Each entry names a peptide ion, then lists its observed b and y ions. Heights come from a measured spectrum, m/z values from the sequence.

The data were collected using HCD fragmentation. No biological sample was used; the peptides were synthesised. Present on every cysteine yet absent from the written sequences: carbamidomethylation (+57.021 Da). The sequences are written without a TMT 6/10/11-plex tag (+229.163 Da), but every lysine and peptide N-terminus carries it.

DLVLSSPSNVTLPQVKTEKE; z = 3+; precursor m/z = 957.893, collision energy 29
• 345.197	14% <b1>
• 458.281	18% <b2>
• 505.318	10% <y2>
• 546.837	4% <y5++>
• 557.350	39% <b3>
• 596.371	6% <y6++>
• 634.361	4% <y3>
• 670.434	32% <b4>
• 708.927	100% <y8++>
• 735.409	10% <y4>
• 757.466	23% <b5>
• 765.469	18% <y9++>
• 815.993	15% <y10++>
• 844.498	39% <b6>
• 865.527	5% <y11++>
• 922.548	5% <y12++>
• 966.064	3% <y13++>
• 1014.591	33% <y14++>
• 1028.583	5% <b8>
• 1058.107	16% <y15++>
• 1069.135	7% <b16++>
• 1092.667	9% <y5>
• 1101.623	22% <y16++>
• 1119.659	2% <b17++>
• 1142.625	6% <b9>
• 1158.165	19% <y17++>
• 1184.180	6% <b18++>
• 1191.735	3% <y6>
• 1207.699	5% <y18++>
• 1241.694	6% <b10>
• 1264.241	3% <y19++>
• 1319.793	1% <y7>
• 1342.742	6% <b11>
• 1416.846	48% <y8>
• 1455.826	9% <b12>
• 1529.930	5% <y9>
• 1630.978	6% <y10>

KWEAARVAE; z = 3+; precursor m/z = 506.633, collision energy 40
• 148.060	85% <y1>
• 219.098	55% <y2>
• 294.218	47% <b1++>
• 318.166	4% <y3>
• 387.257	21% <b2++>
• 451.779	96% <b3++>
• 474.267	6% <y4>
• 487.297	100% <b4++>
• 522.816	79% <b5++>
• 545.304	11% <y5>
• 600.866	60% <b6++>
• 616.341	89% <y6>
• 650.401	13% <b7++>
• 685.919	2% <b8++>
• 745.384	26% <y7>
• 931.463	36% <y8>
• 1044.624	2% <b5>

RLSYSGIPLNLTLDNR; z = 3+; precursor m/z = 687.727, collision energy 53
• 175.119	51% <y1>
• 193.639	10% <b1++>
• 250.181	2% <b2++>
• 289.162	100% <y2>
• 293.697	7% <b3++>
• 375.229	4% <b4++>
• 386.271	19% <b1>
• 404.189	6% <y3>
• 418.745	9% <b5++>
• 447.256	11% <b6++>
• 499.355	3% <b2>
• 503.798	4% <b7++>
• 517.273	4% <y4>
• 586.387	5% <b3>
• 618.321	7% <y5>
• 731.405	3% <y6>
• 749.451	3% <b4>
• 836.483	9% <b5>
• 845.448	3% <y7>
• 893.504	14% <b6>

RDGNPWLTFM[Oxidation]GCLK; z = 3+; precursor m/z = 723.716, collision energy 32
• 251.153	9% <b2++>
• 336.685	12% <b4++>
• 376.276	52% <y1>
• 385.211	21% <b5++>
• 427.227	6% <y5++>
• 478.251	73% <b6++>
• 489.360	33% <y2>
• 500.762	9% <y6++>
• 501.298	6% <b2>
• 534.793	85% <b7++>
• 551.285	3% <y7++>
• 585.317	73% <b8++>
• 649.390	24% <y3>
• 658.851	48% <b9++>
• 672.363	18% <b4>
• 700.867	15% <y9++>
• 706.412	100% <y4>
• 732.369	33% <b10++>
• 749.393	6% <y10++>
• 760.880	6% <b11++>
• 840.895	6% <b12++>
• 853.447	27% <y5>
• 955.495	15% <b6>
• 1000.516	15% <y6>
• 1068.579	18% <b7>
• 1101.563	21% <y7>
• 1169.626	12% <b8>
• 1214.647	6% <y8>
• 1316.695	6% <b9>

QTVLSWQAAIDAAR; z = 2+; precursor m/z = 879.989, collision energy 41
• 175.119	55% <y1>
• 246.156	7% <y2>
• 317.193	100% <y3>
• 358.229	50% <b1>
• 432.220	9% <y4>
• 459.276	50% <b2>
• 545.304	4% <y5>
• 558.345	40% <b3>
• 616.341	7% <y6>
• 671.429	33% <b4>
• 687.378	9% <y7>
• 758.461	31% <b5>
• 815.437	5% <y8>
• 944.540	6% <b6>
• 1001.516	7% <y9>
• 1072.599	6% <b7>
• 1088.548	11% <y10>
• 1143.636	4% <b8>
• 1201.632	10% <y11>
• 1214.673	2% <b9>
• 1300.701	5% <y12>
• 1401.749	8% <y13>

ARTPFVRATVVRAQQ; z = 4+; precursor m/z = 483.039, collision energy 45
• 147.076	53% <y1>
• 229.158	100% <b2++>
• 275.135	3% <y2>
• 279.682	24% <b3++>
• 301.207	57% <b1>
• 346.172	8% <y3>
• 353.220	24% <b7+++>
• 401.742	66% <b5++>
• 410.582	25% <b9+++>
• 443.605	19% <b10+++>
• 451.276	55% <b6++>
• 457.308	8% <b2>
• 476.628	25% <b11+++>
• 502.273	19% <y4>
• 529.327	15% <b7++>
• 552.340	13% <b13+++>
• 564.336	18% <y10++>
• 564.846	16% <b8++>
• 601.342	52% <y5>
• 615.369	20% <b9++>
• 637.870	27% <y11++>
• 664.904	18% <b10++>
• 686.396	36% <y12++>
• 700.410	40% <y6>
• 714.438	22% <b11++>
• 801.458	27% <y7>
• 802.477	13% <b5>
• 872.495	33% <y8>

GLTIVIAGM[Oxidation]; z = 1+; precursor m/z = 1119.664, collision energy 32
• 223.075	1% <y2>
• 287.192	3% <b1>
• 294.112	1% <y3>
• 400.276	9% <b2>
• 501.323	29% <b3>
• 614.407	61% <b4>
• 713.476	100% <b5>
• 826.560	61% <b6>
• 897.597	36% <b7>
• 954.619	12% <b8>